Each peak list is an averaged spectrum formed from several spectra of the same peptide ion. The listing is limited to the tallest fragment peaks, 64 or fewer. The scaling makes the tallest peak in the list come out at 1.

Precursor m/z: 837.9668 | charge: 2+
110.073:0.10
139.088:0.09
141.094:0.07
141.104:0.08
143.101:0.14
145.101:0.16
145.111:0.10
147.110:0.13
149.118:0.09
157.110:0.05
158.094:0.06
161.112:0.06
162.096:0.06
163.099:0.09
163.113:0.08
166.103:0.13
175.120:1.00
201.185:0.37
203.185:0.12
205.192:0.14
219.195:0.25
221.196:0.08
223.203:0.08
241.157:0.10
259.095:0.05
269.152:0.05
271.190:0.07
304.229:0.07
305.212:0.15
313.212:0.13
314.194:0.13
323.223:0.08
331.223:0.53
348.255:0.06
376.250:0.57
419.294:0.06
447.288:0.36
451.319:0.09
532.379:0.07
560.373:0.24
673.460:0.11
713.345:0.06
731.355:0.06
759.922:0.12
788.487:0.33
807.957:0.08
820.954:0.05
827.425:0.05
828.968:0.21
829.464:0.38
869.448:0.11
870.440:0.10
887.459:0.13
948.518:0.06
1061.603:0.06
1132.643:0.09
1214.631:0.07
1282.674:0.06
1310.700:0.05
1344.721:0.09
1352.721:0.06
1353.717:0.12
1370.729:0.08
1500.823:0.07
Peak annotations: 175.120 [y(1) +R] | 331.223 [y(2) +R] | 887.459 [y(7)] | 376.250 [b(1) +[iTRAQ8plex]-A] | 447.288 [b(2) +A] | 560.373 [b(3) +L] | 673.460 [b(4) +I] | 788.487 [b(5) +D] | 948.518 [b(6) +C[Carbamidomethyl]] | 1061.603 [b(7) +L] | 1132.643 [b(8) +A] | 1344.721 [b(10) +PD] | 1500.823 [b(11) +R] | 157.110 [y(1)-H2O] | 158.094 [y(1)-NH3] | 313.212 [y(2)-H2O] | 314.194 [y(2)-NH3] | 869.448 [y(7)-H2O] | 1282.674 [y(11)-NH3] | 348.255 [a(1)] | 419.294 [a(2)] | 532.379 [a(3)] | 828.968 [precursor-H2O^2] | 829.464 [precursor-NH3^2] | 305.212 [tag ion] | 870.440 [y(7)-H2O 13C]
Top hit: [iTRAQ8plex]-AALIDC[Carbamidomethyl]LAPDRR [0.99]
Mods: an iTRAQ 8-plex tag on the N-terminus and carbamidomethylation on C6
Molecular formula: C64[13C]7H123N22[15N]O21S
Calculated mass: 1673.9190 Da
Explained intensity: 58%
Backbone bonds with an ion: 10 of 11
From protein: Outer membrane protein A (ompA, P0A910)

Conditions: Organism: Escherichia coli. The experiment used HCD for fragmentation.